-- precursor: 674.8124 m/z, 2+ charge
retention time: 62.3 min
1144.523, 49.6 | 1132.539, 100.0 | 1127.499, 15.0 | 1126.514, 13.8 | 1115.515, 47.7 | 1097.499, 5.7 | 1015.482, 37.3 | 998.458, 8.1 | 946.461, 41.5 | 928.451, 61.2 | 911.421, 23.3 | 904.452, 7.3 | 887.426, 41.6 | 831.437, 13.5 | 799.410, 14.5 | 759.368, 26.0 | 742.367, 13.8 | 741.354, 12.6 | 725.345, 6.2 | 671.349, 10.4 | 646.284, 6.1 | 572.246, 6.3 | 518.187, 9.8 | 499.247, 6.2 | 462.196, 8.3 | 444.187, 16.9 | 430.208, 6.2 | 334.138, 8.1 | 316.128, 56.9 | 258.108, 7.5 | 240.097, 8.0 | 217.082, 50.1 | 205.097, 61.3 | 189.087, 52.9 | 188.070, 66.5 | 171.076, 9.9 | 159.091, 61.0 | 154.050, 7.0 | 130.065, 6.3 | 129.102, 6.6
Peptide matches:
* SEWDKLQQEW, 0.99
Chemical formula: C61H85N15O20; Error: +0.5 ppm; Explained intensity: 82%; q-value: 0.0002; Source protein: Dynein axonemal heavy chain 6 (DNAH6, Q9C0G6); Protein positions: 897-906; Taxon: Homo sapiens; Measured neutral mass: 1347.610 Da
Assignments:
1144.523, 49.6 b9 | 1132.539, 100.0 y8 | 1127.499, 15.0 b9-NH3 | 1126.514, 13.8 b9-H2O | 1115.515, 47.7 y8-NH3 | 1097.499, 5.7 unknown | 1015.482, 37.3 b8 | 998.458, 8.1 b8-NH3 | 946.461, 41.5 y7 | 928.451, 61.2 y7-H2O | 911.421, 23.3 unknown | 904.452, 7.3 unknown | 887.426, 41.6 b7 | 831.437, 13.5 y6 | 799.410, 14.5 unknown | 759.368, 26.0 b6 | 742.367, 13.8 unknown | 741.354, 12.6 b6-H2O | 725.345, 6.2 unknown | 671.349, 10.4 unknown | 646.284, 6.1 b5 | 572.246, 6.3 y4-H2O | 518.187, 9.8 b4 | 499.247, 6.2 int(LQQE) | 462.196, 8.3 y3 | 444.187, 16.9 y3-H2O | 430.208, 6.2 int(WDK) | 334.138, 8.1 y2 | 316.128, 56.9 y2-H2O | 258.108, 7.5 int(QE) | 240.097, 8.0 int(QE-H2O) | 217.082, 50.1 b2 | 205.097, 61.3 y1 | 189.087, 52.9 a2 | 188.070, 66.5 unknown | 171.076, 9.9 unknown | 159.091, 61.0 imm. W | 154.050, 7.0 unknown | 130.065, 6.3 unknown | 129.102, 6.6 unknown

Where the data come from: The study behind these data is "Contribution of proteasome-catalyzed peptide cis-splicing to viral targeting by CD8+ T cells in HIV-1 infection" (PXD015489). Source species: Homo sapiens. The study asks whether proteasome-catalyzed peptide cis-splicing generates HLA class I-bound HIV-1 epitopes on infected cells. HLA-I peptides were immunoprecipitated from HIV-1-infected and uninfected human cell lines (C8166 T cells and CD4.221 single HLA allele transfectants) and sequenced de novo by LC-MS/MS to find spliced viral peptides. Conditions of this sample: strain: C8166; material: T cell line cells; treatment: HIV-1 IIIB infection; extract: HLA class I-bound peptides (W6/32 immunoprecipitation). The experiment did not involve protease digestion of the sample. Acquisition was done on Orbitrap Fusion Lumos.